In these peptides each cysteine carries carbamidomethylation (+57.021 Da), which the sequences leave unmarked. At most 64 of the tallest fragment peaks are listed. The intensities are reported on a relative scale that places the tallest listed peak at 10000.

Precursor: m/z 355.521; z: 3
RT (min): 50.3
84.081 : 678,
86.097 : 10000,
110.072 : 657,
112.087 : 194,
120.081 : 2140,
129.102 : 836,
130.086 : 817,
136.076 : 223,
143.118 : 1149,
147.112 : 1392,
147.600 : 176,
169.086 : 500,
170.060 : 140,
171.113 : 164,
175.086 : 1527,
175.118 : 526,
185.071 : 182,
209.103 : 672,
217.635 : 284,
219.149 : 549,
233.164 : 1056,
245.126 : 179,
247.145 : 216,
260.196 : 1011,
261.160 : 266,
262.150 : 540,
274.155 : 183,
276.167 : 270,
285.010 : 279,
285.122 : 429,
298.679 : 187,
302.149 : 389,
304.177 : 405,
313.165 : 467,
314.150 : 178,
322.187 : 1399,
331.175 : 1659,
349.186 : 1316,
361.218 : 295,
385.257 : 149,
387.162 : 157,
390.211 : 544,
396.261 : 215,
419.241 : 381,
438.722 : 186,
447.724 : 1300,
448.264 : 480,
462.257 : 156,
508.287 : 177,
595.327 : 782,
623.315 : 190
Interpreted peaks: 86.097 imm(L/I) | 112.087 imm(R-NH3) | 120.081 imm(F) | 143.118 a2 | 171.113 b2 | 175.118 y1 | 219.149 internal FV-CO | 245.126 y2-NH3 | 247.145 internal FV | 262.150 y2 | 361.218 y3 | 387.162 internal DRD | 390.211 y6^2+ | 438.722 y7-H2O^2+ | 447.724 y7^2+ | 508.287 y4 | 623.315 y5
Suggested sequence: GLDRDFVSR
Certainty: very strong, 99%
Explained intensity: 48% | Cleavages seen: 7 of 8 | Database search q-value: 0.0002 | From protein: Tight junction protein 2 (Tjp2, Q9Z0U1) | Residues: 198-206 | Precursor neutral mass: 1063.541 Da | Order not shown by the fragments: G1-L2

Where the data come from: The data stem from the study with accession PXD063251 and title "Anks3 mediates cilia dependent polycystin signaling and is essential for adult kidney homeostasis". In terms of species, the sample is from Mus musculus. Anti-Anks3 immunoprecipitation with Protein G magnetic beads; SDS-PAGE, 75 kDa band excised, in-gel reduction, alkylation and trypsin digestion; nanoACQUITY C18 nanoLC, Orbitrap HCD MS/MS, label-free quantitation, triplicate injections. Digestion: trypsin. Tandem mass spectra were obtained on Q Exactive Plus.